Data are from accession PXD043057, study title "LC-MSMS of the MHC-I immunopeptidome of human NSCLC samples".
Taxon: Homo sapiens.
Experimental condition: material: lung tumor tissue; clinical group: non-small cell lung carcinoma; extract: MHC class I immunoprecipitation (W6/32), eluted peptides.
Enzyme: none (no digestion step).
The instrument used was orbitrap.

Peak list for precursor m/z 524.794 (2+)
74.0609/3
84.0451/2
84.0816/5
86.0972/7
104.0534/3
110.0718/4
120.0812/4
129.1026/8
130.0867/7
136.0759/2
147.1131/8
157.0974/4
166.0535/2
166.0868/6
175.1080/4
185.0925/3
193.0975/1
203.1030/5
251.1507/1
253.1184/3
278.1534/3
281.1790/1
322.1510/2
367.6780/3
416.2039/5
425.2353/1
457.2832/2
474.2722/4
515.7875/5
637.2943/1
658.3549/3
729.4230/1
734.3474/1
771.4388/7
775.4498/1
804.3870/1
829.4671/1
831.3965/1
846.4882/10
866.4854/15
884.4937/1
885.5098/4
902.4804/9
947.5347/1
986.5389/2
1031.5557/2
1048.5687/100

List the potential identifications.
TTAERVLMK
Assignment confidence: 99%

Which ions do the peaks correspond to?
a1+ 74.06 | E-H2O immonium 84.05 | K-NH3 immonium 84.08 | L/I immonium 86.10 | M immonium 104.05 | y1-H2O+ 129.10 | y1-NH3+ 130.09 | y1+ 147.11 | a2+ 175.11 | b2-H2O+ 185.09 | b2+ 203.10 | y2+ 278.15 | y8++ 474.27 | precursor-H2O++ 515.79 | b6+ 658.35 | b7+ 771.44 | y6+ 775.45 | y7-NH3+ 829.47 | y7+ 846.49 | b8+ 902.48 | y8+ 947.53